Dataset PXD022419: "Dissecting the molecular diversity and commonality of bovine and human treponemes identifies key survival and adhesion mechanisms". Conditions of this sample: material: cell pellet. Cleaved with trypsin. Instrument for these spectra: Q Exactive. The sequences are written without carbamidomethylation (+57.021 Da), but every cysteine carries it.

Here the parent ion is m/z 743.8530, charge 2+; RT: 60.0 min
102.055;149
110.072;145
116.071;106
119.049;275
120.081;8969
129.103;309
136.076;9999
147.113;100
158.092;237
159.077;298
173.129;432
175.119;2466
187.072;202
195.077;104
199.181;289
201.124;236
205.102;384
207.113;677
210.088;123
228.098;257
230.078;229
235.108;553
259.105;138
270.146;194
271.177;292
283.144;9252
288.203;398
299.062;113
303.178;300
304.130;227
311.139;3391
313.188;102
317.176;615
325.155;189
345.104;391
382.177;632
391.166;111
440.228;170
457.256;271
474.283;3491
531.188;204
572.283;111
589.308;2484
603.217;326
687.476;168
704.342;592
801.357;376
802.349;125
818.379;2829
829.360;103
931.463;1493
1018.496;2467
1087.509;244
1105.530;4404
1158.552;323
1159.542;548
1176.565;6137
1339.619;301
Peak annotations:
- 175.119: y1
- 288.203: y2
- 474.283: y3
- 589.308: y4
- 704.342: y5
- 818.379: y6
- 931.463: y7
- 1018.496: y8
- 1105.530: y9
- 1176.565: y10
- 1339.619: y11
- 311.139: b2
- 382.177: b3
- 158.092: y1-NH3
- 271.177: y2-NH3
- 457.256: y3-NH3
- 572.283: y4-NH3
- 801.357: y6-NH3
- 1087.509: y9-H2O
- 1158.552: y10-H2O
- 1159.542: y10-NH3
- 283.144: a2
- 159.077: int AS
- 173.129: int SI-CO
- 201.124: int SI
- 207.113: int YA-CO
- 230.078: int ND
- 235.108: int YA
- 345.104: int NDD
- 531.188: int NDDW
- 120.081: F immonium
- 136.076: Y immonium
Possible peptides:
1) FYASSINDDWLR (0.99)
Modifications: none
Molecular formula: C68H95N17O21
Error: +1.8 ppm
Measured neutral mass: 1485.691 Da